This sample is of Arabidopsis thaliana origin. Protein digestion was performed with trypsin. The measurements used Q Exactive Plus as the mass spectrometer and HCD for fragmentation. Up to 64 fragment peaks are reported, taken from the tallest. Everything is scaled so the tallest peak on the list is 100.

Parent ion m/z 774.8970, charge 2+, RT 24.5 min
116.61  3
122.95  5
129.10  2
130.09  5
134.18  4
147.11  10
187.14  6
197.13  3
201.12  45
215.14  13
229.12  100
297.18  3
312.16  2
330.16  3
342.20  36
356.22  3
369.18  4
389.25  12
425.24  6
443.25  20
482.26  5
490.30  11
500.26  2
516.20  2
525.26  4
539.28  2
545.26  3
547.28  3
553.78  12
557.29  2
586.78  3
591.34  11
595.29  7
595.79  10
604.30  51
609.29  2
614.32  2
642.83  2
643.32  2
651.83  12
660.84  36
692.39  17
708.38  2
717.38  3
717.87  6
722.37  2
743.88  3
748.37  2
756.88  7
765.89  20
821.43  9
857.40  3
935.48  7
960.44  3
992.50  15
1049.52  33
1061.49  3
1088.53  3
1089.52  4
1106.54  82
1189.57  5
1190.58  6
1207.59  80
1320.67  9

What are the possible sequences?
* DLLTGGGNETTTK[GG]K (99%)

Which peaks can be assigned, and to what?
mz,ion
229.12,b_2
1106.54,y_10
1207.59,y_11
604.30,y_11^2
201.12,a_2
660.84,y_12^2
342.20,b_3
1049.52,y_9
443.25,b_4
765.89,precursor-H2O^2
692.39,y_5
992.50,y_8
215.14,internal LT
389.25,y_2
553.78,y_10^2
651.83,y_12-H2O^2
490.30,y_3
591.34,y_4
595.79,y_11-NH3^2
147.11,y_1
821.43,y_6
1320.67,y_12
935.48,y_7
595.29,y_11-H2O^2
187.14,internal LT-CO
425.24,b_4-H2O
1190.58,y_11-H2O 13C
482.26,b_5-H2O
130.09,y_1-NH3
1189.57,y_11-H2O
1089.52,y_10-NH3
525.26,y_9^2
857.40,b_9
197.13,internal LT-H2O
717.38,y_13^2
545.26,y_10-NH3^2
1088.53,y_10-H2O
557.29,b_6
539.28,b_6-H2O
129.10,y_1-H2O
708.38,y_13-H2O^2
500.26,b_5

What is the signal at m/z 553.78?
The peak at m/z 553.78 is y_10^2: the last 10 residues (GGGNETTTKK), charge 2+.

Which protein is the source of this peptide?
Linoleate 9S-lipoxygenase 1 (LOX1, Q06327), residues 7 to 20; number of other genes with the same peptide: 2.

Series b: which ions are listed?
b2, b3, b4, b5, b6 and b9.